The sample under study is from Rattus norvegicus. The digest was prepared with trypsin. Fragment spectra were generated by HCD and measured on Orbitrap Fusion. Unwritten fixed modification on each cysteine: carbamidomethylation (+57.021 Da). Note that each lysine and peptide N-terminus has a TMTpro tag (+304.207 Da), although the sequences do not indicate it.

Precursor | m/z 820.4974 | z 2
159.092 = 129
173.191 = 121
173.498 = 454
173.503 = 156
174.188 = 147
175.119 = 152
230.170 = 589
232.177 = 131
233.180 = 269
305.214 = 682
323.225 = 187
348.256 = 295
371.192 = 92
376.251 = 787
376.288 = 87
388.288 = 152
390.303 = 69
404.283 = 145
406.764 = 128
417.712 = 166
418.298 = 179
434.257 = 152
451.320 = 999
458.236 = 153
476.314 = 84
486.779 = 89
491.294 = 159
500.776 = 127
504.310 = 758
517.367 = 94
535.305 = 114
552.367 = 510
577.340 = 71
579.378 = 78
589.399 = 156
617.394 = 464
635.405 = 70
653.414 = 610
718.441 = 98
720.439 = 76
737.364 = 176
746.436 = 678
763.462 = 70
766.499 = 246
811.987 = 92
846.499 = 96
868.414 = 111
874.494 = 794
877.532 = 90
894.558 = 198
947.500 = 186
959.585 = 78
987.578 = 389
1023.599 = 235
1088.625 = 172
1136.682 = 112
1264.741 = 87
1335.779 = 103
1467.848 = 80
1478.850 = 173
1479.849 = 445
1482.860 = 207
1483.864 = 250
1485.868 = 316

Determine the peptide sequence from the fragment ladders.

In neutral form, the 2+ precursor at m/z 820.4974 has a mass of 1638.980 Da.

From a start of water plus a proton (19.018), the y ions read from the C-terminal end:
y1 451.320: +432.302 = K(+304.21)
y2 552.367: +101.047 = T
y3 653.414: +101.047 = T
y4 766.499: +113.085 = L/I
y5 894.558: +128.059 = Q
y6 1023.599: +129.041 = E
y7 1136.682: +113.083 = L/I
y8 1264.741: +128.059 = Q
Spacing between the final y ion and MH+: 375.25 = A with the terminal +304.21

Reading the b ions from the N-terminus, with a proton (1.007) as the start:
b1 376.251: +375.244 = A with the terminal +304.21
b2 504.310: +128.059 = Q
b3 617.394: +113.084 = L/I
b4 746.436: +129.042 = E
b5 874.494: +128.058 = Q
b6 987.578: +113.084 = L/I
b7 1088.625: +101.047 = T
The gap from the last b ion to the whole peptide (MH+, less water) is 533.35, which corresponds to a gap, perhaps K(+304.21) + T

Match: AQLEQLTTK, calculated mass 1638.980 Da. The mass differences alone cannot distinguish L from I.

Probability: 99%
Peak annotations:
305.214: intact tag
348.256: a1
371.192: int(QLE)
376.251: b1
451.320: y1
476.314: a2
504.310: b2
552.367: y2
589.399: a3
617.394: b3
635.405: y3-H2O
653.414: y3
718.441: a4
746.436: b4
766.499: y4
811.987: prec-NH3^2
846.499: a5
874.494: b5
877.532: y5-NH3
894.558: y5
959.585: a6
987.578: b6
1023.599: y6
1088.625: b7
1136.682: y7
1264.741: y8